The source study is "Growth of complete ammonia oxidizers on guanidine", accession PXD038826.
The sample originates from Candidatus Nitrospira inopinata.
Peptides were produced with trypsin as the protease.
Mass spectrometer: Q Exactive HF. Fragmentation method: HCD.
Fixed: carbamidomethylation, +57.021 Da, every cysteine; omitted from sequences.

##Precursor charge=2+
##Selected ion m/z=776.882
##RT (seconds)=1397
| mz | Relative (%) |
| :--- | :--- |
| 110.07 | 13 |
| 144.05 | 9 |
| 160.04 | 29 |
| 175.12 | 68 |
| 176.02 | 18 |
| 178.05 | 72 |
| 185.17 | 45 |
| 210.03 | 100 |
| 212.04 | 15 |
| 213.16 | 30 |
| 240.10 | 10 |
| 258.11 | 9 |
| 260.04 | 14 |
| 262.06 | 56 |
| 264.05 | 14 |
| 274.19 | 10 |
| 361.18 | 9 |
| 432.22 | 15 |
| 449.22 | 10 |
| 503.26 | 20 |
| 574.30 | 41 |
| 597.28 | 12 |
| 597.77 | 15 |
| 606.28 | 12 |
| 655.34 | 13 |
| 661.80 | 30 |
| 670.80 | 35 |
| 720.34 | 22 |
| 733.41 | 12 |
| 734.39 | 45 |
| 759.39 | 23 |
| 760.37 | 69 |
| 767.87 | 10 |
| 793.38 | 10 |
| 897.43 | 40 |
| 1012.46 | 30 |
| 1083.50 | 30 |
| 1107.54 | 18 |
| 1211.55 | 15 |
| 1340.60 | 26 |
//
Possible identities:
* IVEQADHWAAAADR (firm, 99%)
Formula: C67H101N21O22
Explained intensity: 58%
Bonds covered: 12 of 13
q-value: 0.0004
Protein's organism: Candidatus Nitrospira
Observed mass: 1551.749 Da
Assignments: H immonium (110.07) | y1 (175.12) | a2 (185.17) | b2 (213.16) | internal EQ-H2O (240.10) | internal EQ (258.11) | y3 (361.18) | y4 (432.22) | y8++ (449.22) | y5 (503.26) | y6 (574.30) | y11-H2O++ (597.28) | y11-NH3++ (597.77) | y11++ (606.28) | y12-H2O++ (661.80) | y12++ (670.80) | y13++ (720.34) | y7 (760.37) | precursor-H2O++ (767.87) | b7 (793.38) | y8 (897.43) | y9 (1012.46) | y10 (1083.50) | y11 (1211.55) | y12 (1340.60)